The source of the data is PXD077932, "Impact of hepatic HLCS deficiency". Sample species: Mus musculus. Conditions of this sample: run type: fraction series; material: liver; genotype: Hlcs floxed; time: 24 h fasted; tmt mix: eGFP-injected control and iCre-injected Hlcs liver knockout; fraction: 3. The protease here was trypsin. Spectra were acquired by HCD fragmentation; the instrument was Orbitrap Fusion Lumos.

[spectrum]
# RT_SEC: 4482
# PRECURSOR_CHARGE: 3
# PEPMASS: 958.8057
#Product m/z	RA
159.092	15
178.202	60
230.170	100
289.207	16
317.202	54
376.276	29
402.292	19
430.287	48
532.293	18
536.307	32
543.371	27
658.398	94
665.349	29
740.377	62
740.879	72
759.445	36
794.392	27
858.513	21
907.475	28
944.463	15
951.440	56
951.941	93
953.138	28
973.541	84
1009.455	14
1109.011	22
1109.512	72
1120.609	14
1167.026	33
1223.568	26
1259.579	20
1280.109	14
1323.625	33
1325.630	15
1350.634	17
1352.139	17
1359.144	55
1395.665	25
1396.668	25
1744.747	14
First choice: (tmt)-SLLDTVDFC(cam)DTWERLEEC(cam)K(tmt)
Certainty: 99%
PTMs: a TMT 6/10/11-plex tag on the N-terminus, carbamidomethylation on C9, carbamidomethylation on C18 and a TMT 6/10/11-plex tag on K19; Chemical formula: C119[13C]8H198N28[15N]2O41S2; Error: -1.0 ppm; Explained intensity: 73%; Backbone bonds with an ion: 15 of 18; Stretches of unproven order: C9-D10, T11-E13
Peak annotations:
y1+ 376.276
y2+ 536.307
y3+ 665.349
y4+ 794.392
y5+ 907.475
y6++ 532.293
y9++ 740.377
y12++ 951.440
y15++ 1109.011
b1+ 317.202
b2+ 430.287
b3+ 543.371
b4+ 658.398
b5+ 759.445
b6+ 858.513
b7+ 973.541
b8+ 1120.609
b10+ 1395.665
a1+ 289.207
a2+ 402.292
parent-NH3+++ 953.138
immonium W 159.092
cleaved tag 230.170
y9++ iso1 740.879
y12++ iso1 951.941
b10+ iso1 1396.668